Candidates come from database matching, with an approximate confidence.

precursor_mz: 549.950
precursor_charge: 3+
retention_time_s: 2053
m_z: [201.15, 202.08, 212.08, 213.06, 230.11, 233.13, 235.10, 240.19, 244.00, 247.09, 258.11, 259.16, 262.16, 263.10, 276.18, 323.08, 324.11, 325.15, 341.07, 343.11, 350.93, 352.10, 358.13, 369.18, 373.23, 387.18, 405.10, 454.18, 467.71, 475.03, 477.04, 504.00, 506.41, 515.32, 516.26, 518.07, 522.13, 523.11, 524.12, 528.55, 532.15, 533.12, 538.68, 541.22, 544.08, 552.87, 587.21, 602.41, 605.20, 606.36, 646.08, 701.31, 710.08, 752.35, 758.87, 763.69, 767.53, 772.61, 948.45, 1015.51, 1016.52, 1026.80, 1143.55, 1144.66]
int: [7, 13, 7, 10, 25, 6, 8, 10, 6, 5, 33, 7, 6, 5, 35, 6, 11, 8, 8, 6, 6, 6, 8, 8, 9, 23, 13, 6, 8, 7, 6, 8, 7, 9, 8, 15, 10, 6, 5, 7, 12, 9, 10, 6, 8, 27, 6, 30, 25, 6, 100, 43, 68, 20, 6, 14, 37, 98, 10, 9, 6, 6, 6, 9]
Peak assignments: {"y2": 276.18, "y3": 405.10, "y4": 518.07, "y5": 605.20, "y6": 752.35, "y8": 948.45, "y8²⁺": 475.03, "y9²⁺": 552.87, "y10²⁺": 602.41, "y11²⁺": 646.08, "y12²⁺": 710.08, "y13²⁺": 767.53, "b2": 230.11, "b3": 358.13, "b9²⁺": 522.13, "y2-H2O": 258.11, "y3-H2O": 387.18, "y5-H2O": 587.21, "b2-H2O": 212.08, "b2-NH3": 213.06, "b3-NH3": 341.07, "a2": 202.08, "y5 13C": 606.36}
Best hit: NDQSVRPVFSIEEK [0.99]
PTMs: none; Calculated monoisotopic mass: 1646.8264 Da; Backbone bonds with an ion: 11 of 13; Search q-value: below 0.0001; Organism: Bacillus subtilis

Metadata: Source species: Bacillus subtilis subsp. subtilis NCIB 3610 = ATCC 6051 = DSM 10. Recorded for this sample: strain: NCIB 3610; material: pellicle biofilm cells; time: 28 h. The proteins were cleaved with trypsin. How were the ions fragmented? By HCD. Fragment m/z values are accurate only to about 0.5.